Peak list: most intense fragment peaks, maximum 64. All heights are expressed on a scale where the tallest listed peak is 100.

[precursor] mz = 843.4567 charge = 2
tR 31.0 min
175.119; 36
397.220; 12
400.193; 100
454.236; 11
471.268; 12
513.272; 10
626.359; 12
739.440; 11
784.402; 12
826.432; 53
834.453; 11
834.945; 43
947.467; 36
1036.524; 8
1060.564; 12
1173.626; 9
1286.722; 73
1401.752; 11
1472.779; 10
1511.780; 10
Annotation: 175.119 (y1) | 471.268 (y5) | 784.402 (y8) | 947.467 (y9) | 1060.564 (y10) | 1173.626 (y11) | 1286.722 (y12) | 1401.752 (y13) | 1472.779 (y14) | 400.193 (b3) | 513.272 (b4) | 626.359 (b5) | 739.440 (b6) | 1511.780 (b14) | 397.220 (y4-17) | 454.236 (y5-17) | 834.453 (parent-18(2+)) | 834.945 (parent-17(2+))
Best candidate: [Carbamidomethyl]-RADILLYGQQGPAAR
Posterior probability: 0.90
Modifications: carbamidomethylation on the N-terminus | Calculated monoisotopic mass: 1684.9009 Da | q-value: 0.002 | Source protein: Soluble lytic murein transglycosylase SdpA (sdpA, A0A0H3C7P1) | Species: Caulobacter vibrioides

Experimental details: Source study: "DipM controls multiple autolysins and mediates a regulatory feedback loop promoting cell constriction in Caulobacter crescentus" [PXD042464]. The analysed material came from Caulobacter vibrioides. Recorded for this sample: strain: NA1000 derivative; material: cells; extract: anti-FLAG co-immunoprecipitation after formaldehyde crosslinking. Digested with trypsin. Instrument used: Q Exactive Plus. Fragmentation used: HCD.